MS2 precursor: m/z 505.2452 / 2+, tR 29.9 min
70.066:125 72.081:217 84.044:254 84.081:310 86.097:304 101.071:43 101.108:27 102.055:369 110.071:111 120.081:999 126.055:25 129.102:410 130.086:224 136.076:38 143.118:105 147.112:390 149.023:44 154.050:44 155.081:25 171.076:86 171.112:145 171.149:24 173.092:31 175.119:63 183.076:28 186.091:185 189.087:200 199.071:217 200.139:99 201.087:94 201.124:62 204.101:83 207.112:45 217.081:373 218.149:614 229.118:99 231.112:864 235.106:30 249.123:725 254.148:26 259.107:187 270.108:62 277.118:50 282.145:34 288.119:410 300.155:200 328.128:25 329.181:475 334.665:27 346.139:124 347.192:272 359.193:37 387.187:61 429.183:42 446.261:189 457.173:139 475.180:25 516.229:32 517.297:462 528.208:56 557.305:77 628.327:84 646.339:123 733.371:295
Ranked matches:
  EFSEAVEAK (prob. 99%)
Monoisotopic mass: 1008.4764 Da
Mass error: -0.5 ppm
Bond coverage: 7 of 8
Source protein: Prohibitin (A0A5K4FC32)
Residues: 178-186
Precursor neutral mass: 1008.476 Da
Residues the ladder does not order: E1-F2
Annotated peaks: {"immonium F": 120.081, "a2": 249.123, "y2": 218.149, "y3-H2O": 329.181, "y5": 517.297, "internal SEA": 288.119, "y1-H2O": 129.102, "y1": 147.112, "internal SE": 217.081, "a1": 102.055, "immonium K-NH3": 84.081, "y7": 733.371, "y3": 347.192, "immonium E-H2O": 84.044, "y1-NH3": 130.086, "internal SE-H2O": 199.071, "immonium V": 72.081, "internal SE-CO": 189.087, "internal EAV": 300.155, "y4": 446.261, "b2-H2O": 259.107, "internal AV": 171.112, "b3-H2O": 346.139, "y6": 646.339, "internal AV-CO": 143.118, "y2-H2O": 200.139, "internal VE": 229.118, "internal EA": 201.087, "y6-H2O": 628.327, "internal SEA-H2O": 270.108, "y2-NH3": 201.124, "internal SEAV": 387.187, "b2": 277.118, "internal FS-CO": 207.112, "internal EAV-H2O": 282.145, "internal EA-CO": 173.092, "internal FS": 235.106, "internal EA-H2O": 183.076, "immonium K": 101.108, "b4-H2O": 475.180}

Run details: Source organism: Schistosoma mansoni. Sample details: material: male head; time: adult, 45 days after mouse infection; sex: male. The proteins underwent trypsin digestion.